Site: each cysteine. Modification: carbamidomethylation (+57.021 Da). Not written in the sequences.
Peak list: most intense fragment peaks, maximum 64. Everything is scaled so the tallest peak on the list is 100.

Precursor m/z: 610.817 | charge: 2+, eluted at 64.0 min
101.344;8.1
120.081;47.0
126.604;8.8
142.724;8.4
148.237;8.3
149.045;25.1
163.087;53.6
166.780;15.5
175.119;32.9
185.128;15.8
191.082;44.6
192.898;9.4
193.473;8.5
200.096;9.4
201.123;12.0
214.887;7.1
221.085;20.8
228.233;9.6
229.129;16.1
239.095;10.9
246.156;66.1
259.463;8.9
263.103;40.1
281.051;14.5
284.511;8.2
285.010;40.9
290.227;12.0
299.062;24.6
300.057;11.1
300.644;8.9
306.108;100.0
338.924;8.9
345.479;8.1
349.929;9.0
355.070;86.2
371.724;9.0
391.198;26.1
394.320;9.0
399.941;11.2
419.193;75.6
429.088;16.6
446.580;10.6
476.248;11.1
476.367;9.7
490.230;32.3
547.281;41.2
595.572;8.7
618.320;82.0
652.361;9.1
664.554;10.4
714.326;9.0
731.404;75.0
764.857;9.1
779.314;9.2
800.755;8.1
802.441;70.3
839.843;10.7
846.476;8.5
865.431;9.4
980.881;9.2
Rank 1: (+43.01)-FDLALAATEAR [0.99]
PTMs: carbamylation on the N-terminus; Elemental formula: C53H85N15O18; Bond coverage: 9 of 10; From protein: RNA polymerase-associated protein CTR9 homolog (CTR9, Q6PD62); Position in protein: 805-815
Identified fragments: F immonium at 120.081; a1+ at 163.087; y1+ at 175.119; int. LA at 185.128; b1+ at 191.082; y2-NH3+ at 229.129; y2+ at 246.156; b2+ at 306.108; a3+ at 391.198; b3+ at 419.193; y4+ at 476.248; b4+ at 490.230; y5+ at 547.281; y6+ at 618.320; y7+ at 731.404; y8+ at 802.441

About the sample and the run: The biological source of the sample is Homo sapiens. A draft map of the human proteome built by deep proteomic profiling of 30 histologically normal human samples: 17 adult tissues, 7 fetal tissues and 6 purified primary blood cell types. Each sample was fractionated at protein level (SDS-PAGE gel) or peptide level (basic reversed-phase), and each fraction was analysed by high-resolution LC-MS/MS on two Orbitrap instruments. Enzymatic digestion was performed using trypsin. Fragmentation | HCD.